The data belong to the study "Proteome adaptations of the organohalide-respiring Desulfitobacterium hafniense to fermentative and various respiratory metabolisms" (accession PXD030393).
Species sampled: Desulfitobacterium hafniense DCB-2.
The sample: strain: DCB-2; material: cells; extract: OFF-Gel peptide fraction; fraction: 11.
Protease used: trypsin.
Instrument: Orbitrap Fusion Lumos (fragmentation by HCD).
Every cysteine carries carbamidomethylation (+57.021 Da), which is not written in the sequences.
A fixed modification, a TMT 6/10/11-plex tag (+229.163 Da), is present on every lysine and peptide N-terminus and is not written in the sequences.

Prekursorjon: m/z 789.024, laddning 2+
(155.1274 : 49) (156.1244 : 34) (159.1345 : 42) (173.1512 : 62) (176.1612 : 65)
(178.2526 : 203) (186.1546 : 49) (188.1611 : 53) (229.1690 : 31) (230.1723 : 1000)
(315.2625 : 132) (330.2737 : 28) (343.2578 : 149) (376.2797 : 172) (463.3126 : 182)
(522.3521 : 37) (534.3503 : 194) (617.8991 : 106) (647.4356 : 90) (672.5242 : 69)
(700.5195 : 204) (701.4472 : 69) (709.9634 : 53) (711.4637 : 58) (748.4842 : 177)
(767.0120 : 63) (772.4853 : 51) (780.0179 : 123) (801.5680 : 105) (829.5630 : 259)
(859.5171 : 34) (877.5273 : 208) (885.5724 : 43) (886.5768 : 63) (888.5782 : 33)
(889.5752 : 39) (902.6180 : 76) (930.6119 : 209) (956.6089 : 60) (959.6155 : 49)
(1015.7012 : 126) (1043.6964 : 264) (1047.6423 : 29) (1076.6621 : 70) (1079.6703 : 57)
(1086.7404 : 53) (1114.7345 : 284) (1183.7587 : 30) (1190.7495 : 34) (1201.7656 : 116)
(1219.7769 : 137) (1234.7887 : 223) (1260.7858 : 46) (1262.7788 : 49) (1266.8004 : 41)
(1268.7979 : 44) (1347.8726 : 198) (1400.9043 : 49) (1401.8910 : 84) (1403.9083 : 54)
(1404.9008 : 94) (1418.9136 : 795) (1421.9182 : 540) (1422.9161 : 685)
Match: IKETLASK
Confidence: 99%
Chemical formula: C63[13C]12H132N13[15N]3O19
Monoisotopic mass: 1576.0168 Da
Matched intensity: 53%
Bond coverage: 7 of 7
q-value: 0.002
Organism: Desulfitobacterium hafniense
Precursor neutral mass: 1576.033 Da
Labelled peaks: {"376.28": "y1", "463.31": "y2", "534.35": "y3", "647.44": "y4", "748.48": "y5", "877.53": "y6", "1234.79": "y7", "617.90": "y7^2", "343.26": "b1", "700.52": "b2", "829.56": "b3", "930.61": "b4", "1043.70": "b5", "522.35": "b5^2", "1114.73": "b6", "1201.77": "b7", "859.52": "y6-H2O", "1183.76": "b7-H2O", "315.26": "a1", "672.52": "a2", "801.57": "a3", "902.62": "a4", "1015.70": "a5", "1086.74": "a6", "780.02": "parent-H2O^2", "701.45": "KETL internal", "230.17": "cleaved tag"}